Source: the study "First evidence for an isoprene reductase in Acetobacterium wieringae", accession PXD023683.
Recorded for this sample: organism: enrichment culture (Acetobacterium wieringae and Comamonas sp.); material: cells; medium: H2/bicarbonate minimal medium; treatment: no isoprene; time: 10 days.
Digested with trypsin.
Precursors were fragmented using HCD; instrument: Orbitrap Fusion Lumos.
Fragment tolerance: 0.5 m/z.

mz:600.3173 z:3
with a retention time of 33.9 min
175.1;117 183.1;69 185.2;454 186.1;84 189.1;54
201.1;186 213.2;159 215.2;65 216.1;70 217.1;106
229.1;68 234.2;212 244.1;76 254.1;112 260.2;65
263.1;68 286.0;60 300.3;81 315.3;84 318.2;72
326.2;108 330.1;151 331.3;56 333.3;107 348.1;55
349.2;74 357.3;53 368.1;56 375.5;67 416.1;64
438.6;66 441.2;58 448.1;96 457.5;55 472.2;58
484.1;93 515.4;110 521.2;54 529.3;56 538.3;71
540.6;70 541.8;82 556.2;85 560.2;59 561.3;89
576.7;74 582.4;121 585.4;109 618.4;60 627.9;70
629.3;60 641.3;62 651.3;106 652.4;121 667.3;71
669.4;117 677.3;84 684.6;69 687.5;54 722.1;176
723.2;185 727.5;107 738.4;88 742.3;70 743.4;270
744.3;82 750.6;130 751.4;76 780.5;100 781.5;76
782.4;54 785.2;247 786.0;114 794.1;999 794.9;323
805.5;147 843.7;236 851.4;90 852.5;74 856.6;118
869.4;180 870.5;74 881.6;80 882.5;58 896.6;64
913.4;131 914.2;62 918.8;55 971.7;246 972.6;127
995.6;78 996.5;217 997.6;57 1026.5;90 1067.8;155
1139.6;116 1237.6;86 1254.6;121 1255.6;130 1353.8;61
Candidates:
  IVSGGTDNHLMLLDVSK (prob. 99%)
Calculated mass: 1797.9295 Da
Precursor neutral mass: 1797.930 Da
Order not shown by the fragments: G5-T6, N8-H9, M11-L12, S16-K17
Interpreted peaks: 234.2 y2 | 333.3 y3 | 448.1 y4 | 561.3 y5 | 805.5 y7 | 918.8 y8 | 585.4 y10++ | 722.1 y13++ | 750.6 y14++ | 794.1 y15++ | 843.7 y16++ | 213.2 b2 | 300.3 b3 | 357.3 b4 | 515.4 b6 | 881.6 b9 | 441.2 b9++ | 216.1 y2-H2O | 217.1 y2-NH3 | 185.2 a2 | 882.5 b9 13C